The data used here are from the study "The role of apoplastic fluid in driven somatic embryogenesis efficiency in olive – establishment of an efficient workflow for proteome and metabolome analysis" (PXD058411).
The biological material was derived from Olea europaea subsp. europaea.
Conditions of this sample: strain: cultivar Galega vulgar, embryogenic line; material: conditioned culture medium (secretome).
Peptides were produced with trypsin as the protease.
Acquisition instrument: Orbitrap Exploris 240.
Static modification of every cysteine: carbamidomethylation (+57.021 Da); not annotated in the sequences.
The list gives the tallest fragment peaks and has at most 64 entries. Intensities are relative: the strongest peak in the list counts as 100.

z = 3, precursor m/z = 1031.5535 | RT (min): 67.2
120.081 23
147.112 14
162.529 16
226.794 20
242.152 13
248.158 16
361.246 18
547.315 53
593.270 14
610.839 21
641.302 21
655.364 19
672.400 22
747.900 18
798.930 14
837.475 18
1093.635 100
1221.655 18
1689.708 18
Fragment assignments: {"147.112": "y1", "248.158": "y2", "361.246": "y3", "672.400": "y6", "1093.635": "y10", "547.315": "y10^2+", "242.152": "b3", "655.364": "y6-NH3", "1221.655": "b13-NH3", "120.081": "imm(F)"}
Top candidate: AGLSSQNPGVITIANAVFGSDPPINPDVLTK
Est. probability: 0.60
Precursor neutral mass: 3091.639 Da